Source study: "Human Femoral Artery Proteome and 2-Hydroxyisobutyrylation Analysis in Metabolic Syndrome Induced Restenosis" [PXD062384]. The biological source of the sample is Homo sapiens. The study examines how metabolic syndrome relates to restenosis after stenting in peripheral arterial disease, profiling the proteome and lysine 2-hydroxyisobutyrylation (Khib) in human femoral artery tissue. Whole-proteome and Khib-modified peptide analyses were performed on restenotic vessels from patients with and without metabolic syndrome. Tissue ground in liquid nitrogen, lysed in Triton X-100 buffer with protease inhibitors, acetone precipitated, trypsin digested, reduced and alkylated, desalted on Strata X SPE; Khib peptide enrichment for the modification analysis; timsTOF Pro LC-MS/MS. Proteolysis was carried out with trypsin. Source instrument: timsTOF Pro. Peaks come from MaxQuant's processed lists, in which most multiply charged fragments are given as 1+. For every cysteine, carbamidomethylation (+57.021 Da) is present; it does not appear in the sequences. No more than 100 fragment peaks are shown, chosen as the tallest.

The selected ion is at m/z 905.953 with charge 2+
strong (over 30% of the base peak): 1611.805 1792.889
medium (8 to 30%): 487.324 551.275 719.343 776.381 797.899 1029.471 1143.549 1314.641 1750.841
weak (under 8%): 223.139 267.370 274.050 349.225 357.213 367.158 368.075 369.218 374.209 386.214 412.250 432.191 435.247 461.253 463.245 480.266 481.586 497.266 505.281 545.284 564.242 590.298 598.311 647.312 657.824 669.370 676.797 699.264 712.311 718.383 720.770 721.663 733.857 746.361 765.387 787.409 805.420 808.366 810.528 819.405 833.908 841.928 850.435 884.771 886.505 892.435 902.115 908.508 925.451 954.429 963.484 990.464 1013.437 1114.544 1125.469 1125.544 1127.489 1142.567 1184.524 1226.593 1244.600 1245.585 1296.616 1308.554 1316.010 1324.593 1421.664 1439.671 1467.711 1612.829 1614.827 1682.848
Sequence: QAPSIATIGSTCDLNLK with a sodium ion in place of a proton (+21.982 Da); the site is not settled [40%]
Precursor neutral mass: 1809.891 Da
Explained peaks: {"y3-NH3": 357.213, "b4-NH3": 367.158, "int. APSI": 369.218, "y4": 487.324, "y12++": 657.824, "y15-NH3++": 797.899, "y16++": 841.928, "y8-H2O": 954.429, "y9": 1029.471, "y10": 1142.567, "y12-H2O": 1296.616, "y12": 1314.641, "b13": 1324.593, "y15": 1611.805, "y16": 1682.848}